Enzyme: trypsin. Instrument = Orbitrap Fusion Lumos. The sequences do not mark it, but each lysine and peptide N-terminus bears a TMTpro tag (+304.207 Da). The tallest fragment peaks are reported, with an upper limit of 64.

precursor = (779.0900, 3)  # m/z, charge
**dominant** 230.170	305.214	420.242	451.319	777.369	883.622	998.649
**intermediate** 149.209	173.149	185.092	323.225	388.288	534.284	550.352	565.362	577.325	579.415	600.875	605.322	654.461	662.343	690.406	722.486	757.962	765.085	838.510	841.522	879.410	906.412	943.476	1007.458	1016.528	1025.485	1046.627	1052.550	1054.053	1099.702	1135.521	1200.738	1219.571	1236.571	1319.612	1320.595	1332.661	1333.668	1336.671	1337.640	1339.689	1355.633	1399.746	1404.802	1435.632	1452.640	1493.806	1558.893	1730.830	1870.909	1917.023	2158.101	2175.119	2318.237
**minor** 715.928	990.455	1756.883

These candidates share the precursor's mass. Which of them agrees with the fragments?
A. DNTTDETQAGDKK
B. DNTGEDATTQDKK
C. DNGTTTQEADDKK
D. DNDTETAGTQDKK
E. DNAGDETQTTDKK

E.

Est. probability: 0.99
Annotation:
  451.319 y_1
  883.622 y_2
  998.649 y_3
  1099.702 y_4
  550.352 y_4++
  1200.738 y_5
  600.875 y_5++
  1558.893 y_8
  420.242 b_1
  534.284 b_2
  605.322 b_3
  662.343 b_4
  777.369 b_5
  906.412 b_6
  1007.458 b_7
  1135.521 b_8
  1236.571 b_9
  1452.640 b_11
  1319.612 b_10-H2O
  1320.595 b_10-NH3
  577.325 a_3
  305.214 cleaved tag